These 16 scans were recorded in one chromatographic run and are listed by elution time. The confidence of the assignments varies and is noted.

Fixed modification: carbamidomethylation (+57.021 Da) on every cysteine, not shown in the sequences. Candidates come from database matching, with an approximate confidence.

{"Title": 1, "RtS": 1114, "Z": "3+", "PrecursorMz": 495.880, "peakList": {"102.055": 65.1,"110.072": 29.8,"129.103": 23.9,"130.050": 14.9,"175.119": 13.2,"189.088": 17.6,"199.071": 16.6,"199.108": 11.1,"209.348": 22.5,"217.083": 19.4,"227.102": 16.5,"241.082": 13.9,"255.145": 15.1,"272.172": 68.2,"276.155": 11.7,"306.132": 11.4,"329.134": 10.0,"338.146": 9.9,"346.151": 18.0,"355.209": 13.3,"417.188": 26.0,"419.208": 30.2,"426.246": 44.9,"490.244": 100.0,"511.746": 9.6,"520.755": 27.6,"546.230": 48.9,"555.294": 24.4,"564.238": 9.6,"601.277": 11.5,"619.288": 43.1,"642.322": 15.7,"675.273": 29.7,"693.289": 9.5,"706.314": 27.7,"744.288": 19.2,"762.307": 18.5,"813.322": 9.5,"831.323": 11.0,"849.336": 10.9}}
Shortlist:
#1 EPHAEESSEAM(+15.99)PR, 99%
Peaks accounted for: 490.24 (y4), 272.17 (y2), 102.06 (a1), 546.23 (b5-H2O), 426.25 (y4-CH4SO), 619.29 (y5), 419.21 (y3), 110.07 (imm H), 675.27 (b6-H2O), 706.31 (y6), 417.19 (b4-H2O), 217.08 (int ES), 762.31 (b7-H2O), 346.15 (b3-H2O), 189.09 (int ES-CO), 199.07 (int ES-H2O), 227.10 (b2), 642.32 (y6-CH4SO), 255.15 (y2-NH3), 355.21 (y3-CH4SO), 175.12 (y1), 601.28 (y5-H2O), 199.11 (a2), 849.34 (b8-H2O), 338.15 (int HAE), 564.24 (b5), 693.29 (b6)

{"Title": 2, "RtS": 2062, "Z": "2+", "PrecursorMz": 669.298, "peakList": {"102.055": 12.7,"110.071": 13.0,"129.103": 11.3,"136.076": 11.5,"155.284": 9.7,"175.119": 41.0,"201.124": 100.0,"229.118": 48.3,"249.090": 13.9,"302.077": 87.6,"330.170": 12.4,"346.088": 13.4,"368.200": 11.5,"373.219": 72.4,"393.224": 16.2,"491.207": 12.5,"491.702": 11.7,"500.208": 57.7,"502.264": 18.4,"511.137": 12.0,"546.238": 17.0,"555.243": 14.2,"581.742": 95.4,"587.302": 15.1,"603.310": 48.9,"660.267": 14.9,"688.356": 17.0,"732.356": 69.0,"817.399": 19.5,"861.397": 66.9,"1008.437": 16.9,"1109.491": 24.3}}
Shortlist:
#1 DITM(+15.99)EETEPTR, 99%
Peaks accounted for: 201.12 (a2), 373.22 (y3), 732.36 (y6), 861.40 (y7), 603.31 (y5), 229.12 (b2), 175.12 (y1), 1109.49 (y9), 502.26 (y4), 546.24 (y9-H2O(2+)), 1008.44 (y8), 555.24 (y9(2+)), 249.09 (int TM(+15.99)), 102.06 (imm E), 330.17 (b3)

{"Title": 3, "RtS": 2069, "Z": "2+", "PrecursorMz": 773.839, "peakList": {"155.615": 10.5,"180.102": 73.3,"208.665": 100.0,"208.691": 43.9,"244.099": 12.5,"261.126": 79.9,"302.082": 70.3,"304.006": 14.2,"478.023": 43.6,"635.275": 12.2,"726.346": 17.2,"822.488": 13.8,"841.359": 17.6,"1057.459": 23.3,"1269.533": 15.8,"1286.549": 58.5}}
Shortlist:
#1 IM(+15.99)QTSEDSSVYDR, 90%
Peaks accounted for: 261.13 (b2), 1286.55 (y11), 1057.46 (y9), 841.36 (y7), 726.35 (y6), 1269.53 (y11-NH3), 635.28 (y11-NH3(2+))

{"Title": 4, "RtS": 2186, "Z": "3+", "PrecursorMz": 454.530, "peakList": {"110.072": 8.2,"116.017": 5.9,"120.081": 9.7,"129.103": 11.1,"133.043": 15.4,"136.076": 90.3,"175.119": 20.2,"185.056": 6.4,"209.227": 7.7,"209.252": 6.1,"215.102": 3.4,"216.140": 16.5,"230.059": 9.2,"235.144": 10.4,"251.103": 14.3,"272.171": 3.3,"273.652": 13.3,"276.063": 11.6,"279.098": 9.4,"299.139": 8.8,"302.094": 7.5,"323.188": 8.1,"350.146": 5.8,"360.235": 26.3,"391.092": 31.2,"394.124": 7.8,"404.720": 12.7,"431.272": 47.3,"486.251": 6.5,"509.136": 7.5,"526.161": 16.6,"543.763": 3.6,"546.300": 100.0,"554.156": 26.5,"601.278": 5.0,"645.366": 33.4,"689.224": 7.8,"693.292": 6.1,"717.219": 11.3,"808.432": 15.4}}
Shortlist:
#1 CDDYYVDAGKR, 99%
Peaks accounted for: 546.30 (y5), 136.08 (imm Y), 431.27 (y4), 645.37 (y6), 391.09 (b3), 554.16 (b4), 360.24 (y3), 175.12 (y1), 526.16 (a4), 216.14 (y4(2+)), 808.43 (y7), 133.04 (a1), 251.10 (int DY-CO), 273.65 (y5(2+)), 404.72 (y7(2+)), 276.06 (b2), 717.22 (b5), 279.10 (int DY), 323.19 (y6(2+)), 689.22 (a5), 394.12 (int DDY), 486.25 (y8(2+)), 601.28 (y10(2+)), 543.76 (y9(2+)), 215.10 (int VD)

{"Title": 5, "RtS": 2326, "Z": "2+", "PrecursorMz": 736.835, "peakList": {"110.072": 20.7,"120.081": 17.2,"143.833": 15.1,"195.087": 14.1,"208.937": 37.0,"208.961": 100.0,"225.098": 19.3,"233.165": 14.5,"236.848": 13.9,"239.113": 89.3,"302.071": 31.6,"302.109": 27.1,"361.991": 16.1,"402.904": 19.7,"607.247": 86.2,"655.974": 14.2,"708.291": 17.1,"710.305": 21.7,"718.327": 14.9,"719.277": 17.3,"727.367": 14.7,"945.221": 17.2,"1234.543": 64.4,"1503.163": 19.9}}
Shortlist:
#1 THGDSSVADIEEGR, 60%
Peaks accounted for: 239.11 (b2), 1234.54 (y12), 110.07 (imm H), 718.33 (y6)

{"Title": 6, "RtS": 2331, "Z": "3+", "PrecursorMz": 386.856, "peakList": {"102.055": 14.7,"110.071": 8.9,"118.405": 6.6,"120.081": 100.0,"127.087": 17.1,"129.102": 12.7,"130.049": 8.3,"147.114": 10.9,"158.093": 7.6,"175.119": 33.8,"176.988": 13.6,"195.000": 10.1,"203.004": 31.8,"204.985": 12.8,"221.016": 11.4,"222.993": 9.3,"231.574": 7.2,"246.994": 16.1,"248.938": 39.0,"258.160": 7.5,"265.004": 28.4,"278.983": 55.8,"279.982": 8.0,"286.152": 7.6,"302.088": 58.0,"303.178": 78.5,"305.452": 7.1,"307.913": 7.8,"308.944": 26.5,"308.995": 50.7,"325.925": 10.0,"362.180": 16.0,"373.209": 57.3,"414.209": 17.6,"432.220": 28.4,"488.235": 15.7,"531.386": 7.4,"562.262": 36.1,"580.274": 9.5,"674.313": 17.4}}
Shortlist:
#1 EIHAEFEGAR, 90%
Peaks accounted for: 120.08 (imm F), 303.18 (y3), 562.26 (b5-H2O), 175.12 (y1), 432.22 (y4), 414.21 (y4-H2O), 362.18 (b3-H2O), 102.06 (a1), 580.27 (b5), 110.07 (imm H), 158.09 (y1-NH3), 286.15 (y3-NH3)

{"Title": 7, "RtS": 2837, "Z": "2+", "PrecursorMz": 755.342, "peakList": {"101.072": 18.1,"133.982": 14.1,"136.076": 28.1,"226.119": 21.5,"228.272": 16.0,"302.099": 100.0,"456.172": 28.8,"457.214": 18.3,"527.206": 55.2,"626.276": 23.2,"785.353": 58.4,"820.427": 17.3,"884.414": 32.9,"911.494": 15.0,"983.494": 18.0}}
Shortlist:
#1 DPQDAVVAEQYM(+15.99)K, 90%
Peaks accounted for: 785.35 (y6), 527.21 (b5), 884.41 (y7), 456.17 (b4), 136.08 (imm Y), 626.28 (b6), 226.12 (int PQ), 457.21 (y3), 101.07 (imm Q), 983.49 (y8)

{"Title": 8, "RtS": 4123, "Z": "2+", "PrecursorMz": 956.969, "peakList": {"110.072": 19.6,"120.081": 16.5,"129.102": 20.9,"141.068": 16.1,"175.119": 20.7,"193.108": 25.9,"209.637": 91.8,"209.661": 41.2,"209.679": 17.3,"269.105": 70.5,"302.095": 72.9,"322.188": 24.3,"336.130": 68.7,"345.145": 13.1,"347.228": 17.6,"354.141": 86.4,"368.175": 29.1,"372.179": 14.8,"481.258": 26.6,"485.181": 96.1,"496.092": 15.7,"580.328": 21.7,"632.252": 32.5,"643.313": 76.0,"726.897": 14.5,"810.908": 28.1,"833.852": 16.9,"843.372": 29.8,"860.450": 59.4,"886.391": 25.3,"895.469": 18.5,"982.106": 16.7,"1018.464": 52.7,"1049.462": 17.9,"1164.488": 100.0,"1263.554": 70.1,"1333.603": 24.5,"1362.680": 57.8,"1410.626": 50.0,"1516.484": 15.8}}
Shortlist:
#1 HMVLVSDLPSEDQDISK, 90%
Peaks accounted for: 269.11 (b2), 1018.46 (y9), 368.18 (b3), 481.26 (b4), 1333.60 (y12), 580.33 (b5), 129.10 (y1-H2O), 110.07 (imm H), 895.47 (b8), 347.23 (y3)

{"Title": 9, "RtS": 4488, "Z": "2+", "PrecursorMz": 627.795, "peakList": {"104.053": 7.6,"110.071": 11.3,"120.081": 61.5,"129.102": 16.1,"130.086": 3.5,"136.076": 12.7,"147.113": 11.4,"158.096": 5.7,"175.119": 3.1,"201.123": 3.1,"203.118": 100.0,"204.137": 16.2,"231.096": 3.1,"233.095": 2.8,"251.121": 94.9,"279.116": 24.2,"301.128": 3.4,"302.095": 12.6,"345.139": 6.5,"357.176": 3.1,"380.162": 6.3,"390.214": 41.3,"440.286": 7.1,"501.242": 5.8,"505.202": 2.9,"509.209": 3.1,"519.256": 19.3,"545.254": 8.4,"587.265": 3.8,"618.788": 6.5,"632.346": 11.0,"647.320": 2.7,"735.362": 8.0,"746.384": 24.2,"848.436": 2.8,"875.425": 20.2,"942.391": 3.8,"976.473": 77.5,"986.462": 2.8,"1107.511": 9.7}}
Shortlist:
#1 FMTENLEWGK, 99%
Peaks accounted for: 251.12 (a2), 976.47 (y8), 120.08 (imm F), 390.21 (y3), 746.38 (y6), 279.12 (b2), 875.43 (y7), 519.26 (y4), 204.14 (y2), 129.10 (y1-H2O), 147.11 (y1), 632.35 (y5), 1107.51 (y9), 545.25 (y9-H2O(2+)), 104.05 (imm M), 618.79 (p-H2O(2+)), 345.14 (int TEN), 380.16 (b3), 501.24 (y4-H2O), 130.09 (y1-NH3), 509.21 (b4), 231.10 (int TE), 357.18 (int ENL), 233.10 (int MT)

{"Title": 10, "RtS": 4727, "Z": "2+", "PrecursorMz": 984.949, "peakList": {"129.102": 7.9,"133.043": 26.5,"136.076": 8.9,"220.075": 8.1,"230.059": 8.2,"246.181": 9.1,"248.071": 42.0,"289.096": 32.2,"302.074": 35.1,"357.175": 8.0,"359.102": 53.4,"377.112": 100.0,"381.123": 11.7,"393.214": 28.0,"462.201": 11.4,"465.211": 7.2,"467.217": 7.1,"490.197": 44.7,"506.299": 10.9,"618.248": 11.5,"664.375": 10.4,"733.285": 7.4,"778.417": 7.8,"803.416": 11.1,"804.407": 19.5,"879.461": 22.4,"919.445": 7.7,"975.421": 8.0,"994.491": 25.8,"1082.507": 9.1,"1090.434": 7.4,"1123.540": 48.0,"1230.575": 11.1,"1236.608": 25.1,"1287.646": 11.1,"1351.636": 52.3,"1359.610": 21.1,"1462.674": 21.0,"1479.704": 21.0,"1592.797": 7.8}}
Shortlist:
#1 CSELQDLEDTNSALM(+15.99)VK, 99%
Peaks accounted for: 377.11 (b3), 359.10 (b3-H2O), 1351.64 (y12), 1123.54 (y10), 490.20 (b4), 248.07 (b2), 393.21 (y3), 133.04 (a1), 994.49 (y9), 1236.61 (y11), 879.46 (y8), 1462.67 (y13-NH3), 1479.70 (y13), 618.25 (b5), 462.20 (a4), 1287.65 (y12-CH4SO), 506.30 (y4), 664.38 (y6), 246.18 (y2), 230.06 (b2-H2O), 220.08 (a2), 357.18 (int LQD), 975.42 (b8), 129.10 (y1-H2O), 778.42 (y7), 1592.80 (y14), 733.29 (b6), 1090.43 (b9)

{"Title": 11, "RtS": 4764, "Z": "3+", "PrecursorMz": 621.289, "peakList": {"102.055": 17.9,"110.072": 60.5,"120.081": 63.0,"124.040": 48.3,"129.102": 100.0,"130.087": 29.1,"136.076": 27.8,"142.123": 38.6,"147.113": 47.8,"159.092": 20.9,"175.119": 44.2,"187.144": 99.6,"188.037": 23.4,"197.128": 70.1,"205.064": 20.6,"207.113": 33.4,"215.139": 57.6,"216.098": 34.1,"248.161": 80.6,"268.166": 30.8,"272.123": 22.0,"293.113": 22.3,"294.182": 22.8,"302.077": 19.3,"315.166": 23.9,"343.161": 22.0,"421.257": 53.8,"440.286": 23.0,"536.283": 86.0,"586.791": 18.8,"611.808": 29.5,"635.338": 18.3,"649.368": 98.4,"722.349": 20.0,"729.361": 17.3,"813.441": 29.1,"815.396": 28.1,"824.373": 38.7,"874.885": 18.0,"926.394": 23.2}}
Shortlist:
#1 GM(+15.99)NSGNLDEIHQFLDR, 60%
Peaks accounted for: 120.08 (imm F), 110.07 (imm H), 175.12 (y1), 205.06 (b2), 302.08 (b3-NH3), 586.79 (y9(2+)), 102.06 (imm E)

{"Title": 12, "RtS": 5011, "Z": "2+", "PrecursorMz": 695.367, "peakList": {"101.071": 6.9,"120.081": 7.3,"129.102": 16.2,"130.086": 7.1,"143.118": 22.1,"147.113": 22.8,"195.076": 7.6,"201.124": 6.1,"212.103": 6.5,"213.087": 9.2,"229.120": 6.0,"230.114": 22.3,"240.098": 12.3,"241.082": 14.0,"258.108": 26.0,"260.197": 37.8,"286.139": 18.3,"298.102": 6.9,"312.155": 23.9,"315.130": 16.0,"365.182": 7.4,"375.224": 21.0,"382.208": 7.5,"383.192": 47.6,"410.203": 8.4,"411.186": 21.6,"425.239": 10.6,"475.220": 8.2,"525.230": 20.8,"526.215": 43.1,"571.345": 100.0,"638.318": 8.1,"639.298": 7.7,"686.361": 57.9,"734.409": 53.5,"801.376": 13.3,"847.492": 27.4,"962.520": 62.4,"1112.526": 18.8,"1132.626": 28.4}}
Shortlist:
#1 QEGIDIYPVDLK, 99%
Peaks accounted for: 571.35 (y5), 962.52 (y8), 686.36 (p-H2O(2+)), 734.41 (y6), 526.22 (b5-NH3), 260.20 (y2), 1132.63 (y10), 847.49 (y7), 258.11 (b2), 312.16 (int PVD), 147.11 (y1), 230.11 (a2), 411.19 (b4-NH3), 375.22 (y3), 525.23 (b5-H2O), 1112.53 (b10-H2O), 286.14 (int GID), 129.10 (y1-H2O), 315.13 (b3), 241.08 (b2-NH3), 801.38 (b7-H2O), 240.10 (b2-H2O), 425.24 (int PVDL), 410.20 (b4-H2O), 475.22 (int YPVD), 638.32 (b6-H2O), 639.30 (b6-NH3), 130.09 (y1-NH3), 298.10 (b3-NH3), 101.07 (a1), 201.12 (int ID-CO), 229.12 (int ID)

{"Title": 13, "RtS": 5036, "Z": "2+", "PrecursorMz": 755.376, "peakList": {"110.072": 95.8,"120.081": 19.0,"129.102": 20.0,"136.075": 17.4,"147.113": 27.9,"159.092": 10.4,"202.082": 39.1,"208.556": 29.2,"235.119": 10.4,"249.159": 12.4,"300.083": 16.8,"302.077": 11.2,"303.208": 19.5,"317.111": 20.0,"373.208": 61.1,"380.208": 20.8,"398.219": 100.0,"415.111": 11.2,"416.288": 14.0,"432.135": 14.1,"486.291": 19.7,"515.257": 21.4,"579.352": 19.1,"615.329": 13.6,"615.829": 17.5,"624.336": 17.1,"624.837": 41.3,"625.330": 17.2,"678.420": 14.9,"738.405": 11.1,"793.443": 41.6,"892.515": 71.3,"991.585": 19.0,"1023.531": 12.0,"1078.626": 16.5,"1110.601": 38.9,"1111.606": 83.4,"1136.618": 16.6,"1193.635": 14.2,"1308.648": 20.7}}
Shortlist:
#1 SNDDSVVDVYLGVK, 99%
Peaks accounted for: 892.52 (y8), 793.44 (y7), 202.08 (b2), 147.11 (y1), 1308.65 (y12), 129.10 (y1-H2O), 317.11 (b3), 303.21 (y3), 579.35 (y5), 991.59 (y9), 136.08 (imm Y), 300.08 (b3-NH3), 1078.63 (y10), 678.42 (y6), 1193.64 (y11), 432.14 (b4), 416.29 (y4), 415.11 (b4-NH3)
Probable co-eluting peptide: FLHPDLGIELPEK (2+), giving 373.21 (y3), 398.22 (b3), 486.29 (y4), 1110.60 (y10)

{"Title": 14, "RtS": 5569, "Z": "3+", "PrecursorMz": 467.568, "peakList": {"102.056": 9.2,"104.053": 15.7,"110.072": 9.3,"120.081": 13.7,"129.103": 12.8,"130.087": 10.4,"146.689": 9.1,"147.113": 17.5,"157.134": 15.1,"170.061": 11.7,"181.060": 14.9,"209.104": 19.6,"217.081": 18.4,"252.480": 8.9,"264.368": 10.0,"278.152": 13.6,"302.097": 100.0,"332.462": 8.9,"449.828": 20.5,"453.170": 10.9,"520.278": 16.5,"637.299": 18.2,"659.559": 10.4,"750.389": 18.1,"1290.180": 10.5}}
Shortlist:
#1 DEAHIALMELMK, 99%
Peaks accounted for: 217.08 (a2), 637.30 (b6), 750.39 (b7), 147.11 (y1), 520.28 (y4), 104.05 (imm M), 278.15 (y2), 129.10 (y1-H2O), 453.17 (b4), 130.09 (y1-NH3), 110.07 (imm H), 102.06 (imm E)

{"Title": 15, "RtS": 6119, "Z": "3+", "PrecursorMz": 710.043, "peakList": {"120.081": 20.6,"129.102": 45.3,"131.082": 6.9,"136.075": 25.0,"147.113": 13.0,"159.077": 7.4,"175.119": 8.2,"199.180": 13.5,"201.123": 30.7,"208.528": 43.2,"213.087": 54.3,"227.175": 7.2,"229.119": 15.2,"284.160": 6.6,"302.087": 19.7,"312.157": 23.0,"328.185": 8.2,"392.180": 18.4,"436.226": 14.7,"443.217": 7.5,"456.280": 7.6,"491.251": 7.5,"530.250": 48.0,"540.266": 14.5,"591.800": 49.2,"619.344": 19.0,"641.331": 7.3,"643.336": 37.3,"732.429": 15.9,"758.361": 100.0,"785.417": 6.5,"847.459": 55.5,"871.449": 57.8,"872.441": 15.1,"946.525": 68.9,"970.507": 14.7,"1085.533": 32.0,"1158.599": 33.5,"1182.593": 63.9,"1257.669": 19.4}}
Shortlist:
#1 KLDVYIDVPDVIDISHMR, 99%
Peaks accounted for: 758.36 (y6), 946.53 (b8), 1182.59 (y10), 871.45 (y7), 847.46 (b7), 213.09 (int PD), 591.80 (y10(2+)), 530.25 (y4), 643.34 (y5), 1158.60 (b10), 1085.53 (y9), 201.12 (int IS), 136.08 (imm Y), 312.16 (int DVP), 1257.67 (b11), 619.34 (b5), 392.18 (int YID), 732.43 (b6), 229.12 (int LD), 436.23 (y7(2+)), 970.51 (y8), 540.27 (int PDVID), 175.12 (y1), 328.19 (int LDV), 456.28 (b4), 491.25 (int LDVY), 443.22 (y3), 641.33 (y11(2+))

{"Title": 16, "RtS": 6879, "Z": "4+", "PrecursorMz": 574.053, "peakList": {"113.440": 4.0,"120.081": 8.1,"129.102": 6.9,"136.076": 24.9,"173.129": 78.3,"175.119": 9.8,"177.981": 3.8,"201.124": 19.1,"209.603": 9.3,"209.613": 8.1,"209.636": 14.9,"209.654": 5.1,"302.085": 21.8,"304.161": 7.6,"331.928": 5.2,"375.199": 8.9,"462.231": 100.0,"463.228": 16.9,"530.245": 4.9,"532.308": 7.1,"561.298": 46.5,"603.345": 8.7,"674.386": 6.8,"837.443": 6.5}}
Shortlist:
#1 SLEEALKEAEKEVYLVSAER, 90%
Peaks accounted for: 462.23 (y4), 173.13 (a2), 561.30 (y5), 136.08 (imm Y), 201.12 (b2), 175.12 (y1), 375.20 (y3), 304.16 (y2), 674.39 (y6), 837.44 (y7), 530.25 (b5)

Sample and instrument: The biological source of the sample is Arabidopsis thaliana. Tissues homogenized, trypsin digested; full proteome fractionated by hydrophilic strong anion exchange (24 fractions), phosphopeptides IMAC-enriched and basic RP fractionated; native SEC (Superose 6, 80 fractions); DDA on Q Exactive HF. Conditions of this sample: strain: Columbia-0; genotype: wild type. Proteolysis: trypsin. Spectra were recorded on Q Exactive HF using HCD fragmentation.